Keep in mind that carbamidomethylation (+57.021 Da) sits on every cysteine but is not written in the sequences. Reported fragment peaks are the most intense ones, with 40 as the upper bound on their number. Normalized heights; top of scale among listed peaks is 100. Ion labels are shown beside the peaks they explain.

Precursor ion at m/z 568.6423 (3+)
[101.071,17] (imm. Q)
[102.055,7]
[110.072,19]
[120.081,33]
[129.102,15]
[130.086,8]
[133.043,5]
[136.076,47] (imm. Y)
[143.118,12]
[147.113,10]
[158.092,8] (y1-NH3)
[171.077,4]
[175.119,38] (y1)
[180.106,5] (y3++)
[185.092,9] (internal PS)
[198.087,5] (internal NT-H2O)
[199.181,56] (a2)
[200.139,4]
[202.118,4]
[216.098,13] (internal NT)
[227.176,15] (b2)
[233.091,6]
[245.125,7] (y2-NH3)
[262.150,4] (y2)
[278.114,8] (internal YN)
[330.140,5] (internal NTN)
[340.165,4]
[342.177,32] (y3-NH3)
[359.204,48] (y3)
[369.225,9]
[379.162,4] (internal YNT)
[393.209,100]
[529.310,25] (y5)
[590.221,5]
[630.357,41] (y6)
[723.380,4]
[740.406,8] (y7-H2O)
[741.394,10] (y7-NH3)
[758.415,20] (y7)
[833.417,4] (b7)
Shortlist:
  LIYNTNNLQTGIPSR: 99%
Molecular formula: C74H122N22O24 | Theoretical neutral mass: 1702.9002 Da | Error: +2.8 ppm | Share of listed intensity explained: 63% | Measured neutral mass: 1702.905 Da | Stretches of unproven order: Y3-N7, G11-I12

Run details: The sample derives from Rattus norvegicus. Recorded for this sample: method: nanoLC-MS/MS, data-dependent acquisition, label-free. Digestion: trypsin.